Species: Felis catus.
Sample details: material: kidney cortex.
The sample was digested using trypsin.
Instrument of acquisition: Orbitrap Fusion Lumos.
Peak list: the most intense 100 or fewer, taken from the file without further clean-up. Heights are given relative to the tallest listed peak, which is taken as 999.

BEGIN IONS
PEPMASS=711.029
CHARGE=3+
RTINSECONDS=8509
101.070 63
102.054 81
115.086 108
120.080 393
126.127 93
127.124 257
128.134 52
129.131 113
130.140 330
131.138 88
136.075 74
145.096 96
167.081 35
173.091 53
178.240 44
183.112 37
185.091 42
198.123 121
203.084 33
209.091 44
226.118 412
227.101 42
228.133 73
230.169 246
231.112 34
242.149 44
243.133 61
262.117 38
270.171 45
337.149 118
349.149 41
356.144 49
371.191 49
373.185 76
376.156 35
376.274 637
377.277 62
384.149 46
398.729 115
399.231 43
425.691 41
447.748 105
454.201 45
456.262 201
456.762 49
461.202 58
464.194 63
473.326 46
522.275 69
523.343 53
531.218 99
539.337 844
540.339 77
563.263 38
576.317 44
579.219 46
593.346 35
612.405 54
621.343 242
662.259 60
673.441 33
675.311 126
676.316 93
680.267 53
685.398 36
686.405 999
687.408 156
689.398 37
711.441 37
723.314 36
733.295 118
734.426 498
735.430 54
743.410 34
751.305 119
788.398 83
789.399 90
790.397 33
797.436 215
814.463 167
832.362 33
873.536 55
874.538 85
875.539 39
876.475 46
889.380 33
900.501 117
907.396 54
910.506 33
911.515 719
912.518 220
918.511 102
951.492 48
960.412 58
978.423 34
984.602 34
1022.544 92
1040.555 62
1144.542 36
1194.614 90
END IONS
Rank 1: TADGGFMAVGAIEPQFYK(+229.16) (prob. 99%)
Modified residues: a TMT 6/10/11-plex tag on K18
Elemental formula: C95[13C]4H148N21[15N]O28S
Matched intensity: 71%
Bond coverage: 11 of 17
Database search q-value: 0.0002
From protein: Alpha-methylacyl-CoA racemase (SLC45A2, A0ABI7Y157)
Residues: 225-242
Precursor neutral mass: 2130.065 Da
Peak labels:
y1 +K(+229.16)	376.274
y2 +Y	539.337
y2^2+	270.171
y3 +F	686.405
y4 +Q	814.463
y5 +P	911.515
y5^2+	456.262
y6 +E	1040.555
b2 +TA	173.091
b7	680.267
b8 +A	751.305
b10 +VG	907.396
b11 +A	978.423
y4-17	797.436
y5-17^2+	447.748
y6-18	1022.544
b5-18	384.149
b6-18	531.218
b7-18	662.259
b8-18	733.295
b9-18	832.362
b10-18	889.380
b11-18	960.412
a2	145.096
a8	723.314
int. PQ-28	198.123
int. MA	203.084
int. EP-18	209.091
int. PQ	226.118
int. EP	227.101
int. AVG	228.133
int. GAI	242.149
int. IE	243.133
int. GGF	262.117
int. GAIE	371.191
int. PQF	373.185
imm Q	101.070
imm E	102.054
imm F	120.080
imm Y	136.075
tag ion	230.169
reporter ion	126.127
reporter ion	127.124
reporter ion	128.134
reporter ion	129.131
reporter ion	130.140
reporter ion	131.138
y1 iso1	377.277
y5^2+ iso1	456.762
y2 iso1	540.339
y3 iso1	687.408
y5 iso1	912.518